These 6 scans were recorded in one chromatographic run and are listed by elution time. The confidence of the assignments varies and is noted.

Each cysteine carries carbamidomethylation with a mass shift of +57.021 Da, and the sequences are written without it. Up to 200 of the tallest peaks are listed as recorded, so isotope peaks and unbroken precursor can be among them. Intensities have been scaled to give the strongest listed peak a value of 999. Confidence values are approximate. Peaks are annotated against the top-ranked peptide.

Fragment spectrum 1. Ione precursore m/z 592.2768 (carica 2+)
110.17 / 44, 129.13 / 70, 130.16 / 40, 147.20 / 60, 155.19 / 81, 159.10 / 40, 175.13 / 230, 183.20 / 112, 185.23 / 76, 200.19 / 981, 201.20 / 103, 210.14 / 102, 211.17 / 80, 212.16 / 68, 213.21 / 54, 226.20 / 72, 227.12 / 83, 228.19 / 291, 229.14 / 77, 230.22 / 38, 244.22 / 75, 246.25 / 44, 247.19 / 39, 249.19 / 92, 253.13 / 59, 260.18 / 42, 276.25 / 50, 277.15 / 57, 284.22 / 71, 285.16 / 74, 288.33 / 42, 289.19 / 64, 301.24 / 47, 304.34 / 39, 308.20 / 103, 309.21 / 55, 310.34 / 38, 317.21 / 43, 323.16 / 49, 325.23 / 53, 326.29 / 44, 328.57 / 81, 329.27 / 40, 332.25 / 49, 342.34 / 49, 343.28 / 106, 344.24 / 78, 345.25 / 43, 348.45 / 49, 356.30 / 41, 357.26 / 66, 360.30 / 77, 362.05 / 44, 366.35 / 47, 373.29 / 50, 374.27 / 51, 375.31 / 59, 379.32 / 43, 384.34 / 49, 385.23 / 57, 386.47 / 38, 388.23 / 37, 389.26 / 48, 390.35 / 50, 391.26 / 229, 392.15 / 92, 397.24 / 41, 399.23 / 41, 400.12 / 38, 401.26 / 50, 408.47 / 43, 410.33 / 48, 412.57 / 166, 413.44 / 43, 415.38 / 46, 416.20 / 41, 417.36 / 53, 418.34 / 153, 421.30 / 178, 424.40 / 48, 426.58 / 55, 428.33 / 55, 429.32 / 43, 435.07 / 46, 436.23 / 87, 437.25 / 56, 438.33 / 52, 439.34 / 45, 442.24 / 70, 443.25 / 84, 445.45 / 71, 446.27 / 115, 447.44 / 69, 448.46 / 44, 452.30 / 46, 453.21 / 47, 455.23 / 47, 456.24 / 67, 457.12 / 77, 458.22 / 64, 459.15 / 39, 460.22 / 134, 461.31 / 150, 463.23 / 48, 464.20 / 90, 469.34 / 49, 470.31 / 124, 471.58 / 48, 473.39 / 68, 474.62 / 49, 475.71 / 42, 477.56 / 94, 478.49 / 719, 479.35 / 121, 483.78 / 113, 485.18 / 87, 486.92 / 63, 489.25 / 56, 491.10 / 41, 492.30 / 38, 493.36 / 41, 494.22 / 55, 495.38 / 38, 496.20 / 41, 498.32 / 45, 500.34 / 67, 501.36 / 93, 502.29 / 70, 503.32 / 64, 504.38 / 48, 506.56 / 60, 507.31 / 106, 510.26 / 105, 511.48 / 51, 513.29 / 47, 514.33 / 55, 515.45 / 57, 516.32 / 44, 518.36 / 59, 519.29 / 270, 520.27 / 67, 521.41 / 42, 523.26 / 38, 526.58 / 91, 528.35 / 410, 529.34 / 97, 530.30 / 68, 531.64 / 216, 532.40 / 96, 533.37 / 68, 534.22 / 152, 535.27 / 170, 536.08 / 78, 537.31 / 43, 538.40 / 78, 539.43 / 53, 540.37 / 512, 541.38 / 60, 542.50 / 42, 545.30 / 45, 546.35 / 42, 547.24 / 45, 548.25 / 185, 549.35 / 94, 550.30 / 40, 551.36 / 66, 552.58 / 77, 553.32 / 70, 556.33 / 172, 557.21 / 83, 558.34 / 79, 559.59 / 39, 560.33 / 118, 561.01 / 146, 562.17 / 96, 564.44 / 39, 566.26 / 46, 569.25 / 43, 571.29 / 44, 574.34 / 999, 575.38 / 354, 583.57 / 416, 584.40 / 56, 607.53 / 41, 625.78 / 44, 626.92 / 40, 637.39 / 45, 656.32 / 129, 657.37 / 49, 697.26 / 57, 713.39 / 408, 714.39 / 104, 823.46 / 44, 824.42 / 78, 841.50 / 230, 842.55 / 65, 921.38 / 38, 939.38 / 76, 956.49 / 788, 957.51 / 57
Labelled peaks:
imm(H) 110.17
y1 175.13
a2 200.19
b2-H2O 210.14
b2 228.19
b3-H2O 325.23
b3 343.28
y3 391.26
y7++ 421.30
a4 443.25
b5-H2O 510.26
y4 519.29
y4 iso1 520.27
b5 528.35
b5 iso1 529.34
y9++ 535.27
p-H2O++ 583.57
y5 656.32
y5 iso1 657.37
y6 713.39
y6 iso1 714.39
y7-H2O 823.46
y7 841.50
y7 iso1 842.55
y8 956.49
y8 iso1 957.51
Peptide: NIN[+0.9840]QGHQSER, high
Calculated monoisotopic mass: 1182.5378 Da; Cleavages seen: 8 of 9; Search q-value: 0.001; Measured neutral mass: 1182.539 Da

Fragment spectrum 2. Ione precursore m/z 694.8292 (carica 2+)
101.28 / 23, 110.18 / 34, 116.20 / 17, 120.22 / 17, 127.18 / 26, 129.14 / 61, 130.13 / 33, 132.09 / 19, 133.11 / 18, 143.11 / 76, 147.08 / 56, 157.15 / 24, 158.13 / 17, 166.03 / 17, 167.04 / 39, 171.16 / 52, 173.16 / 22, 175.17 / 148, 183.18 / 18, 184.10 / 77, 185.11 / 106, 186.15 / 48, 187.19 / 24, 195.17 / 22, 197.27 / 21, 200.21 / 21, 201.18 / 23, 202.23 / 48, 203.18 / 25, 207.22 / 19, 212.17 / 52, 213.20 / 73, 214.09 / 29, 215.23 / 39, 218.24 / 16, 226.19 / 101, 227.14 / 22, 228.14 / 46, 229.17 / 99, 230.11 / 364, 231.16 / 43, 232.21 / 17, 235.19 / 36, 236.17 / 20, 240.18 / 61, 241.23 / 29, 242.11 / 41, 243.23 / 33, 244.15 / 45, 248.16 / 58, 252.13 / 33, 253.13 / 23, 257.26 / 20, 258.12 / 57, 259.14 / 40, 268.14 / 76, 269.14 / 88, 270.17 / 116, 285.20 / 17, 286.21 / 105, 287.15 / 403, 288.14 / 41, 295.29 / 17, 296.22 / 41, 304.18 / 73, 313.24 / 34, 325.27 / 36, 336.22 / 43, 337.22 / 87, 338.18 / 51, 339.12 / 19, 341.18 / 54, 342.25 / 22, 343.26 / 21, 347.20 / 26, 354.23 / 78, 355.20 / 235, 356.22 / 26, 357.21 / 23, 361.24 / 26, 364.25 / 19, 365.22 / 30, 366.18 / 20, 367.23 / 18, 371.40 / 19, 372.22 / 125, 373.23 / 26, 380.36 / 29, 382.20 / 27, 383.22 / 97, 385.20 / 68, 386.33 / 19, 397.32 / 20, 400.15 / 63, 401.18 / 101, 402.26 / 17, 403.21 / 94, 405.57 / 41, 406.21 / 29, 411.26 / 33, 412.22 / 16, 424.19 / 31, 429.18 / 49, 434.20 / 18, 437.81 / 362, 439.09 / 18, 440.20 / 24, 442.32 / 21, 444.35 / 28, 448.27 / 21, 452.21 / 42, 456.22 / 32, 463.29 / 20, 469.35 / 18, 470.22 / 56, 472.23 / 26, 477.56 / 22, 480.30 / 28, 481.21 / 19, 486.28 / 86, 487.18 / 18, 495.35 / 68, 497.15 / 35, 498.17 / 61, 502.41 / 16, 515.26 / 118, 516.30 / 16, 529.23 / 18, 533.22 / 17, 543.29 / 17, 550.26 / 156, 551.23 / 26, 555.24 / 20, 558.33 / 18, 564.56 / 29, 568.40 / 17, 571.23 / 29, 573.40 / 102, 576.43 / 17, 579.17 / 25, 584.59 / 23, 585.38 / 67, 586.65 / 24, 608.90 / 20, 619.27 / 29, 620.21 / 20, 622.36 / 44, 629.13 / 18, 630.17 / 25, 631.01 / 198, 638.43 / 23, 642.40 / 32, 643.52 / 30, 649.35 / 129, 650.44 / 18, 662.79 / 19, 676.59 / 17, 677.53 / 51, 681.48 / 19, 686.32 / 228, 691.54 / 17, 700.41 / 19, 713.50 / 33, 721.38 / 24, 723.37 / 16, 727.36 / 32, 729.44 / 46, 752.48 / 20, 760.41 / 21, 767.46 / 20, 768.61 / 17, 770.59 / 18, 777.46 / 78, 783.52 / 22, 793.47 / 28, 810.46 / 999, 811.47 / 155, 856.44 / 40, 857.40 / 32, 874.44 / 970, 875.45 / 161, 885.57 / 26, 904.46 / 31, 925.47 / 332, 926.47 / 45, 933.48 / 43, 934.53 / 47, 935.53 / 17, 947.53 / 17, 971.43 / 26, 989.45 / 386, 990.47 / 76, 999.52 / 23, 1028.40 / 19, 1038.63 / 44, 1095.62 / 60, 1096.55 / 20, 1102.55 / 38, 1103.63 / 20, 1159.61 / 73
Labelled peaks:
y1-H2O 157.15
y1 175.17
b2-H2O 212.17
b2 230.11
b3-H2O 269.14
b3-NH3 270.17
y2-H2O 286.21
b3 287.15
y2 304.18
a4 372.22
b4-H2O 382.20
b4-NH3 383.22
y3-H2O 385.20
y3-H2O iso1 386.33
b4 400.15
y3 403.21
y7++ 437.81
y8-H2O++ 486.28
b5-NH3 498.17
b5 515.26
b5 iso1 516.30
y4 550.26
y4 iso1 551.23
y5 649.35
y5 iso1 650.44
y6-NH3 760.41
y6 777.46
y7-H2O 856.44
y7 874.44
y7 iso1 875.45
y8 989.45
y8 iso1 990.47
y9 1102.55
y9 iso1 1103.63
y10 1159.61
Peptide: NN[+0.9840]GIDPQVM[+15.9949]VER, fairly high or N[+0.9840]NGIDPQVM[+15.9949]VER, very low
Same sequence; the site is what is uncertain.
Calculated monoisotopic mass: 1387.6402 Da; Cleavages seen: 10 of 11; Measured neutral mass: 1387.644 Da

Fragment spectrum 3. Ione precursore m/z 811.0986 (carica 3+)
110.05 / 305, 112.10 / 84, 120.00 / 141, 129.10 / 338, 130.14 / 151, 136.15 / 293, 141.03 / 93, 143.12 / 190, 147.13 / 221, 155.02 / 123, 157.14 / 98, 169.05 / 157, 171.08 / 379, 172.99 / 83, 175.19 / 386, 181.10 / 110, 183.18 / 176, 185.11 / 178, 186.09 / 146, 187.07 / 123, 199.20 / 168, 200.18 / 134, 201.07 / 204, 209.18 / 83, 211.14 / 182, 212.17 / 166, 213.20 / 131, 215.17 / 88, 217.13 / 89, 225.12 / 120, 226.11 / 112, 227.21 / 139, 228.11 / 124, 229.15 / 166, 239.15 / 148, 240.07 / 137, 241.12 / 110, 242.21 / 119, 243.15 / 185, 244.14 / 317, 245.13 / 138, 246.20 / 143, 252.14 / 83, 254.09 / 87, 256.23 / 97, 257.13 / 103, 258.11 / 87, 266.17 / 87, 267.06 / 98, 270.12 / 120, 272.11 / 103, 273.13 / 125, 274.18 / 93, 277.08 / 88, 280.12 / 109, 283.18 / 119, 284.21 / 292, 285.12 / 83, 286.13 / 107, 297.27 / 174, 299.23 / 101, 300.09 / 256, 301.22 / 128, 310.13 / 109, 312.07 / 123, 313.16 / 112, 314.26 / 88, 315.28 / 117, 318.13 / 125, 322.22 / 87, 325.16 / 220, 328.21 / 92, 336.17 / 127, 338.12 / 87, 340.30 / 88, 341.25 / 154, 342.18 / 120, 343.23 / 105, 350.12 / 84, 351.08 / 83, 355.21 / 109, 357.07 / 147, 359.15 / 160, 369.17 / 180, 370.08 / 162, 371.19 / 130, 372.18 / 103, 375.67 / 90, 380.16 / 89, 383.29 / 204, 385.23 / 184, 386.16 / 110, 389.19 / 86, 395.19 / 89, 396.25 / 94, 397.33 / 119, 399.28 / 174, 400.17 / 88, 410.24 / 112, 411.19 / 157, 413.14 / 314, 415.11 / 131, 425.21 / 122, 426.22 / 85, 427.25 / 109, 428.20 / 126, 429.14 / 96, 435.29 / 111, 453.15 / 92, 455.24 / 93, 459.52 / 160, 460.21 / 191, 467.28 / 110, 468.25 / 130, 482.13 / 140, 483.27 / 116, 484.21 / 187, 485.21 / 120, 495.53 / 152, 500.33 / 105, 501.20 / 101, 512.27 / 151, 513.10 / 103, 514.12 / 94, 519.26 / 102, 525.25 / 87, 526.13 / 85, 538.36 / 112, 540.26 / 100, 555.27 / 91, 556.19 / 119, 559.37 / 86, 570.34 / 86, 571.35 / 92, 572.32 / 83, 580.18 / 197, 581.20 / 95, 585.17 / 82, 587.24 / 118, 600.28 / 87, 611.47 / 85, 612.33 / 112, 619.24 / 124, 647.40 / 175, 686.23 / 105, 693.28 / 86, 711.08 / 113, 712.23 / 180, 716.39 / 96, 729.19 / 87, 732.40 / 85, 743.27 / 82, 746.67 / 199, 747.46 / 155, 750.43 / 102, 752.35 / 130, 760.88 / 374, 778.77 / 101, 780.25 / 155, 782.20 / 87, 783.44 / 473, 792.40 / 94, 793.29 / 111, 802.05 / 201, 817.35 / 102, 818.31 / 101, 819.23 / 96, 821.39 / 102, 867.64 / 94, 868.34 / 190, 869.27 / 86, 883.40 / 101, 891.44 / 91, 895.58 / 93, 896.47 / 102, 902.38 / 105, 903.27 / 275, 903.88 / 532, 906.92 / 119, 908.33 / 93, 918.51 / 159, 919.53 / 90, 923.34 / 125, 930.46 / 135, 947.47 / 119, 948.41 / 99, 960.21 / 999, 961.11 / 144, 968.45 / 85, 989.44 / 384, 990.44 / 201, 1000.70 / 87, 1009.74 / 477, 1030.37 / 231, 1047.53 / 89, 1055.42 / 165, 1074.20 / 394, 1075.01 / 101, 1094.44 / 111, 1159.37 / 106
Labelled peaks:
imm(H) 110.05
imm(Y) 136.15
b2 171.08
y1 175.19
b3 284.21
y2 312.07
y3 383.29
b4 413.14
y4 482.13
b5 512.27
y5 619.24
y6 750.43
y13++ 760.88
y7 821.39
y16++ 903.88
y8 918.51
y8 iso1 919.53
y17++ 960.21
y9 989.44
y9 iso1 990.44
y18++ 1009.74
y19++ 1074.20
Peptide: LGIEVIAVDRYPDAPAMHVAHR as its M+1 isotope, high
Calculated monoisotopic mass: 2429.2638 Da; Cleavages seen: 15 of 21; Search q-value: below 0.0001; Measured neutral mass: 2430.274 Da (M+1 peak)

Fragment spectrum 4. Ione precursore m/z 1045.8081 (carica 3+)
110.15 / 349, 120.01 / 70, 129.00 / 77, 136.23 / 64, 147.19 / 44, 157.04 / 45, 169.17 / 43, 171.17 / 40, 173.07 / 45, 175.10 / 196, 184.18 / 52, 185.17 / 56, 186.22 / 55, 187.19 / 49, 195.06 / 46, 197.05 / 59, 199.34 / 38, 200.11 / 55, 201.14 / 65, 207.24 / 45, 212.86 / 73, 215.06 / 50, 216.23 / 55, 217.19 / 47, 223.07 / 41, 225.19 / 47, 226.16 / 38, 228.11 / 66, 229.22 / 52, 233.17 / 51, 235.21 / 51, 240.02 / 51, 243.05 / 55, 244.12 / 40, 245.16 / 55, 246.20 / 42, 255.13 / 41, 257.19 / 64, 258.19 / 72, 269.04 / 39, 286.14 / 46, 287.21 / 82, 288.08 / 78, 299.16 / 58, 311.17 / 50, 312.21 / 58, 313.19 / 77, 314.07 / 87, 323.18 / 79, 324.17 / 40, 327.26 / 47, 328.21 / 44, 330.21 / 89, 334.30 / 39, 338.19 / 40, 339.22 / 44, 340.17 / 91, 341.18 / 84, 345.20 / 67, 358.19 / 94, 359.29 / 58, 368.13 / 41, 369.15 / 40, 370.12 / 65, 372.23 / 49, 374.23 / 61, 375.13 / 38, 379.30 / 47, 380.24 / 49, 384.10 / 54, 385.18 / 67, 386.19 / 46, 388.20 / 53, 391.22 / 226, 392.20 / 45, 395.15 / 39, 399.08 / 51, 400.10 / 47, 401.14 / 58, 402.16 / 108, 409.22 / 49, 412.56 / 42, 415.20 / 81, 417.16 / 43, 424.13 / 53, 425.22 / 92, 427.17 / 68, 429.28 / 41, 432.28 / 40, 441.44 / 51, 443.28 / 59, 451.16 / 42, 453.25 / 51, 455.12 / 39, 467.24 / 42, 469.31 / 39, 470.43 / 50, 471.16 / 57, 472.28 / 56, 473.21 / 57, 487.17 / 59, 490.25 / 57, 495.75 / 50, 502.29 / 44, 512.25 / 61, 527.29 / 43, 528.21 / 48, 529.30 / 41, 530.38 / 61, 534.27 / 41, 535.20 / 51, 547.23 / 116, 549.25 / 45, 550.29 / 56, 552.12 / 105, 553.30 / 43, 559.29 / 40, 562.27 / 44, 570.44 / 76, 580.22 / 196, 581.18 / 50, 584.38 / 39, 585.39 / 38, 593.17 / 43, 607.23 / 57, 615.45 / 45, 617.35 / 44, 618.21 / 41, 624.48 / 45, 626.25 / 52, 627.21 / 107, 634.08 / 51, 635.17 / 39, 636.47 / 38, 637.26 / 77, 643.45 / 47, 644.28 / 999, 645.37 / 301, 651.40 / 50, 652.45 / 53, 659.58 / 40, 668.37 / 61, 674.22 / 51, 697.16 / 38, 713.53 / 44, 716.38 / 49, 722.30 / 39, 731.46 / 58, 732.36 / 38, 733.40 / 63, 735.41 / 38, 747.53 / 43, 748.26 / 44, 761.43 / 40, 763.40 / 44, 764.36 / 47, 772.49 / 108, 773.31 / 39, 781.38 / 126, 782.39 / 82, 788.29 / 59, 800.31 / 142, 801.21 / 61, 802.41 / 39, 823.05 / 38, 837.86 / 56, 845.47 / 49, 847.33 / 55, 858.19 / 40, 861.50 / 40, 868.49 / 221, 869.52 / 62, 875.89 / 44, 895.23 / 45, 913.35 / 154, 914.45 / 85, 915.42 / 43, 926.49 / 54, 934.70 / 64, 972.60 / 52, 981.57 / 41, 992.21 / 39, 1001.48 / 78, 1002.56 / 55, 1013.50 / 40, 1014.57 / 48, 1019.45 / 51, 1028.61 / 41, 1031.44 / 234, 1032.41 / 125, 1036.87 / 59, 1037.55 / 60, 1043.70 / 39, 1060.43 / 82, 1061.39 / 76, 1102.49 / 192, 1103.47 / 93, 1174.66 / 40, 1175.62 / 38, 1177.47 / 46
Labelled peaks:
imm(H) 110.15
imm(F) 120.01
y1 175.10
b5 330.21
y3 391.22
y3 iso1 392.20
a6 415.20
b6-H2O 425.22
b6 443.28
y4 490.25
y5 547.23
b7 580.22
b7 iso1 581.18
y6-NH3 627.21
b8 637.26
y6 644.28
y6 iso1 645.37
y7 781.38
y7 iso1 782.39
b9 800.31
b9 iso1 801.21
y8 868.49
y8 iso1 869.52
b10 913.35
b10 iso1 914.45
y9 1031.44
y9 iso1 1032.41
b11 1060.43
y10 1102.49
y10 iso1 1103.47
Peptide: GSGAGIHGYLFNN[+0.9840]GDLEDSQAYSHPGVSER, fairly high or GSGAGIHGYLFN[+0.9840]NGDLEDSQAYSHPGVSER, very low
Same sequence; the site is what is uncertain.
Calculated monoisotopic mass: 3134.3966 Da; Cleavages seen: 16 of 29; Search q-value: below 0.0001; Measured neutral mass: 3134.402 Da

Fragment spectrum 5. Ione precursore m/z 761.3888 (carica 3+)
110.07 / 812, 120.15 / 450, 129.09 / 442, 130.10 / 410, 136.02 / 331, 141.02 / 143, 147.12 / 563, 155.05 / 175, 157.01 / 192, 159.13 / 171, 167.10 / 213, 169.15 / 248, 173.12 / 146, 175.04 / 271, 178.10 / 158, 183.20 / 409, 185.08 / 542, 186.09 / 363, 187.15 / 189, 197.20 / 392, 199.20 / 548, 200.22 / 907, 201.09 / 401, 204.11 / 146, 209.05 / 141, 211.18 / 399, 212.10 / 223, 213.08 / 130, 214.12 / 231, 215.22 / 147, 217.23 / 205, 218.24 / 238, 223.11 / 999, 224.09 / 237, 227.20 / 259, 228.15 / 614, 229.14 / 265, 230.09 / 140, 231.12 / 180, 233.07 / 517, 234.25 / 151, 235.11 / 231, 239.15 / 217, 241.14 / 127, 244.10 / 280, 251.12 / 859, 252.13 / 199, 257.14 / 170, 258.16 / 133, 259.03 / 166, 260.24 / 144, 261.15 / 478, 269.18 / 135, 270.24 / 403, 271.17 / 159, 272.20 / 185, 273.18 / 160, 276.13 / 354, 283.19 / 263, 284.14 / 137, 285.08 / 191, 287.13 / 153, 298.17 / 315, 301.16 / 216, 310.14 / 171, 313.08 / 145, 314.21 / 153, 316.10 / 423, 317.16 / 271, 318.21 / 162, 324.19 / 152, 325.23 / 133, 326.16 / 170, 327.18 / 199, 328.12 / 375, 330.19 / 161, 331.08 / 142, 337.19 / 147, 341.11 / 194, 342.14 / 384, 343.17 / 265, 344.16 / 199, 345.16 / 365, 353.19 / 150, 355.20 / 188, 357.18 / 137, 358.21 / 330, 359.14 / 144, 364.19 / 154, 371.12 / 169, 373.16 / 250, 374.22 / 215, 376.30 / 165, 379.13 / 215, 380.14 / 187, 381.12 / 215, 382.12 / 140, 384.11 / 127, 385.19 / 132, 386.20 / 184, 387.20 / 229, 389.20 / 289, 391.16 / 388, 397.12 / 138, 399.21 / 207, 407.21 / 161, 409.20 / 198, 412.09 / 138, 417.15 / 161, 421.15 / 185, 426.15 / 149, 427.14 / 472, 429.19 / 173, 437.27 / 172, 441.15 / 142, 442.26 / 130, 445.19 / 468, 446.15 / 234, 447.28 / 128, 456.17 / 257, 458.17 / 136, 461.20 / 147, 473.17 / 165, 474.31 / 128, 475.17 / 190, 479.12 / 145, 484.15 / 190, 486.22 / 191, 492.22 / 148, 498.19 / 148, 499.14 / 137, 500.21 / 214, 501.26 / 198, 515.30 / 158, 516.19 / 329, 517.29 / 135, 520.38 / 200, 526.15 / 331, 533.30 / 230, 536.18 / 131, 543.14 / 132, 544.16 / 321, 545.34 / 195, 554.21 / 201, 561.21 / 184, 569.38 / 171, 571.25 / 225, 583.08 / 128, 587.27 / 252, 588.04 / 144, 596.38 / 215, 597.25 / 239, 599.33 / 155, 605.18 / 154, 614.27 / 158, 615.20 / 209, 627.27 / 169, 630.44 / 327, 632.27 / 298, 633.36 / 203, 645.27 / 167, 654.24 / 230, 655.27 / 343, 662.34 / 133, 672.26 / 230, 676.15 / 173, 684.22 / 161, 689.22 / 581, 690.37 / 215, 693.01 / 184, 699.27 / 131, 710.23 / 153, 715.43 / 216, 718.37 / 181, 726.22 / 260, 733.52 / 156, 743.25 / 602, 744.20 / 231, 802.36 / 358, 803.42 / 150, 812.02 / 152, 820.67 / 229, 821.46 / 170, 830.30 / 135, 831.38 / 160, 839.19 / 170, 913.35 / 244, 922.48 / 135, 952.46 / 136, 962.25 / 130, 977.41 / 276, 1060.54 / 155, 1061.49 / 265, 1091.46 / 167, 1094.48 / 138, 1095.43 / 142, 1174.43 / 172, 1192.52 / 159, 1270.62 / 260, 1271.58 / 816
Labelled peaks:
imm(H) 110.07
imm(F) 120.15
y1-H2O 129.09
y1 147.12
a2 200.22
y2 204.11
y4++ or b2-NH3 211.18
b2 228.15
a3 314.21
b3 342.14
y7++ 345.16
y3 364.19
y4 421.15
b4 441.15
y11++ 544.16
y6 632.27
y7 689.22
y7 iso1 690.37
y8 802.36
y8 iso1 803.42
Peptide: NLNVSIPDGHFTAIIGPNGCGK as its M+1 isotope, medium
Measured neutral mass: 2281.145 Da (M+1 peak)

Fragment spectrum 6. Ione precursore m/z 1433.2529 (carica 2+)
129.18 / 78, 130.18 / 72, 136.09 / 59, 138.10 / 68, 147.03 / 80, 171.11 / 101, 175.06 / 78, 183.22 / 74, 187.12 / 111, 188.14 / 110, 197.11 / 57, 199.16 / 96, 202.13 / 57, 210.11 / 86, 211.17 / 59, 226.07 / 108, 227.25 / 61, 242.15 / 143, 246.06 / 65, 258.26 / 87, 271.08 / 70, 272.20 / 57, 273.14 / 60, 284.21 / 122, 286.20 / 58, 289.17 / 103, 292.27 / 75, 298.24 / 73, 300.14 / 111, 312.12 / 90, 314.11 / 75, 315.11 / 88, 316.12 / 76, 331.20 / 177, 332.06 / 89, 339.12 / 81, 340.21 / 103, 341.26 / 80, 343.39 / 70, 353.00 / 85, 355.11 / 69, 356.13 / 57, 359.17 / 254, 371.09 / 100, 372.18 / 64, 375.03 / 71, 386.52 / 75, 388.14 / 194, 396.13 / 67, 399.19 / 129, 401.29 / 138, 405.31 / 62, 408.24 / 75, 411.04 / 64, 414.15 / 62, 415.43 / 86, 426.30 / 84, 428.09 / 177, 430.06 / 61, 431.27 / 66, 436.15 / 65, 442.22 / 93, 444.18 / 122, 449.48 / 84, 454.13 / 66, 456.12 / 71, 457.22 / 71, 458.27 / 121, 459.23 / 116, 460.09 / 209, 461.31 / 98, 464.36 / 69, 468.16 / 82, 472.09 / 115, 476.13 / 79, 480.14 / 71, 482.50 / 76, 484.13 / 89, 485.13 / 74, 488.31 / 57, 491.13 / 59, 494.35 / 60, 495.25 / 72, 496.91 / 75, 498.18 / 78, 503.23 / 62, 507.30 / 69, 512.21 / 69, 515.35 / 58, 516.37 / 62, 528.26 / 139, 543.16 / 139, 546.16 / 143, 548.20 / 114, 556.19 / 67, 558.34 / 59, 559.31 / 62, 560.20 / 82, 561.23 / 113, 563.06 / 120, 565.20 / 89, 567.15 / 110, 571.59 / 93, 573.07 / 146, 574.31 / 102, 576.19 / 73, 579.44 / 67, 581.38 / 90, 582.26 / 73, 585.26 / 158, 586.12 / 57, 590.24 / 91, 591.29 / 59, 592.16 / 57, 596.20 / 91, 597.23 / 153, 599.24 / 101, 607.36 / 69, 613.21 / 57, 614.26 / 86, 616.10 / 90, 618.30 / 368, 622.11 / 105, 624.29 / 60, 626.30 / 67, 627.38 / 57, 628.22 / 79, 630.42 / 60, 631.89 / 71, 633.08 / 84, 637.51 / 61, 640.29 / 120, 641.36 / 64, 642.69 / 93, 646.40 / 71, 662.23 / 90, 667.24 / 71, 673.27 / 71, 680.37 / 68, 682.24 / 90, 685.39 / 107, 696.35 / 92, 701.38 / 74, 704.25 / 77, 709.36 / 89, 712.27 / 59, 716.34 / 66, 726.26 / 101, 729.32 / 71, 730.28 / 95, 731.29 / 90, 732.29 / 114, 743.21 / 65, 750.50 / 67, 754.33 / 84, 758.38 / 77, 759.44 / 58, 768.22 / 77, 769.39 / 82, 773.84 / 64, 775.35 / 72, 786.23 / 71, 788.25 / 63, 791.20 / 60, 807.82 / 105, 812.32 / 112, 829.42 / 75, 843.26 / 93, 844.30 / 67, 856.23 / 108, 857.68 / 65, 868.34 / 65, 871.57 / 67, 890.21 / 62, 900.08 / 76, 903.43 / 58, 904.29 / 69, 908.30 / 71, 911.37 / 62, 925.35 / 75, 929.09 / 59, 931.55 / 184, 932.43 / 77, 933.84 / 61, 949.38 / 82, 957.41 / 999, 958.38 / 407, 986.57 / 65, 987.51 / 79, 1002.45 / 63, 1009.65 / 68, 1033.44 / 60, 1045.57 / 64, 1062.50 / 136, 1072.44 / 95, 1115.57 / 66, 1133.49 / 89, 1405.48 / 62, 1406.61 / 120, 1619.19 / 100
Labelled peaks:
imm(Y) 136.09
y1 147.03
b2-H2O 171.11
y2-H2O 242.15
b3 246.06
a4 331.20
b4 359.17
y4-H2O 442.22
a5 444.18
b5-H2O 454.13
b5 472.09
y5 561.23
y6 618.30
b7-H2O 640.29
b7-H2O iso1 641.36
a8 758.38
b8-H2O 768.22
b8-NH3 769.39
b9 949.38
y9 957.41
y9 iso1 958.38
b10 1062.50
y10 1072.44
b11-H2O 1115.57
b11 1133.49
Peptide: TSGLLGEQYLALNVGFEDPELGTSILK as its M+1 isotope, high
Calculated monoisotopic mass: 2863.4855 Da; Cleavages seen: 11 of 26; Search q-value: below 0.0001; Measured neutral mass: 2864.491 Da (M+1 peak)

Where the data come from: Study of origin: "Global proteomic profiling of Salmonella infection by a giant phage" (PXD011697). Sample: Salmonella phage SPN3US. Sample conditions: material: cells; medium: M9CA medium with glucose. Enzymatic digestion was performed using trypsin. The spectra were recorded on Orbitrap Fusion Lumos. Fragment tolerance: 0.5 m/z.